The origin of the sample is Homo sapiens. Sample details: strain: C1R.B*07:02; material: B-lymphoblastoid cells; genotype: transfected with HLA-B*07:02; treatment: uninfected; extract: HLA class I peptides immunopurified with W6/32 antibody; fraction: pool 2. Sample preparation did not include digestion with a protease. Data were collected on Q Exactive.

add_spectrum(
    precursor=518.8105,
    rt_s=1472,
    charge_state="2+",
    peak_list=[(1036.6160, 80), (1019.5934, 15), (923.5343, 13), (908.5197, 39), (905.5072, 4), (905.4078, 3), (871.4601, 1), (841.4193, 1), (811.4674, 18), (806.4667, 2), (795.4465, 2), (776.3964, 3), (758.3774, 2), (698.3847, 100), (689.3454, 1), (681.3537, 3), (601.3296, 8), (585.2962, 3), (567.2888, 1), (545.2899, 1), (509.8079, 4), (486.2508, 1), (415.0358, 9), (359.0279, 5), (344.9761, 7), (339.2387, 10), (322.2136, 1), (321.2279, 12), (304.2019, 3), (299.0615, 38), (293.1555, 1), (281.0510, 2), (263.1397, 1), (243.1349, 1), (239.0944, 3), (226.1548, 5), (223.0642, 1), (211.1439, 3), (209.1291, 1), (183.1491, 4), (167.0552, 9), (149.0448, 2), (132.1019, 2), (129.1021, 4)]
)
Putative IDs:
  KPLPDRPTL [0.80]
  KPLPPSERL [0.10]
More than one peptide fits the precursor and some of the fragments.
Measured neutral mass: 1035.606 Da
Identified fragments under the best match: 132.1019 y1, 183.1491 internal-PL-CO, 209.1291 b2-NH3, 211.1439 internal-PL, 226.1548 b2, 321.2279 b3-H2O, 322.2136 b3-NH3, 339.2387 b3, 509.8079 prec-H2O²⁺, 567.2888 internal-PDRPT, 601.3296 y5, 681.3537 y6-NH3, 698.3847 y6, 811.4674 y7, 908.5197 y8, 1036.6160 prec